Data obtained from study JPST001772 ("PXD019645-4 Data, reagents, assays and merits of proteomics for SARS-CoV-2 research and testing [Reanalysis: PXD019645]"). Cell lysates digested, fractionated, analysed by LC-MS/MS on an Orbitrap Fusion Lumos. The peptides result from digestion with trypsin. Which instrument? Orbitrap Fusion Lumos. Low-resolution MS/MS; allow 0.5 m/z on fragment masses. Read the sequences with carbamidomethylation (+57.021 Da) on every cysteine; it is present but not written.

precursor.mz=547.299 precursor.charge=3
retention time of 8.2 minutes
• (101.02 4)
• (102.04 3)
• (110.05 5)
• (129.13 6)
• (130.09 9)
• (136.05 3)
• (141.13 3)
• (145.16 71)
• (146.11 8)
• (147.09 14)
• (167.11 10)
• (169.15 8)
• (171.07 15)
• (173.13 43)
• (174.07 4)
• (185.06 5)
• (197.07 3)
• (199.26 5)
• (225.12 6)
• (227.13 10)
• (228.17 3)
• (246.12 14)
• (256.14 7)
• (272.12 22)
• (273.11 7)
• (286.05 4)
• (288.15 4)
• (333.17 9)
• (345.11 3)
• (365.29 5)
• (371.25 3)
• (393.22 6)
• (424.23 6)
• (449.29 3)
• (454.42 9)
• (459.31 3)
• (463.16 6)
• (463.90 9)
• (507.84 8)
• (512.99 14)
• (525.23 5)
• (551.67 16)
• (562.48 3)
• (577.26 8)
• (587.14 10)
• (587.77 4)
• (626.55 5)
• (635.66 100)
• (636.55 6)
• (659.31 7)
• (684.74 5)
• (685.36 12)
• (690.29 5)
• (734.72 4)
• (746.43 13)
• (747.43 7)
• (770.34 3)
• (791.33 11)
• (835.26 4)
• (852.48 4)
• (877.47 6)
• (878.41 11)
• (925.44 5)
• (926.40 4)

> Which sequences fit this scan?
TAVVPASHMSSLNVVK (0.99)

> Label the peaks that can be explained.
- imm H, 110.05
- y1-NH3, 130.09
- a2, 145.16
- y1, 147.09
- b2 or y3²⁺, 173.13
- y2, 246.12
- b3, 272.12
- b4, 371.25
- y4, 459.31
- y9²⁺, 507.84
- y10²⁺, 551.67
- y11²⁺, 587.14
- y12²⁺, 635.66
- y6, 659.31
- y13²⁺, 685.36
- y7, 746.43
- y8, 877.47

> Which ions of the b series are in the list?
b3 and b4.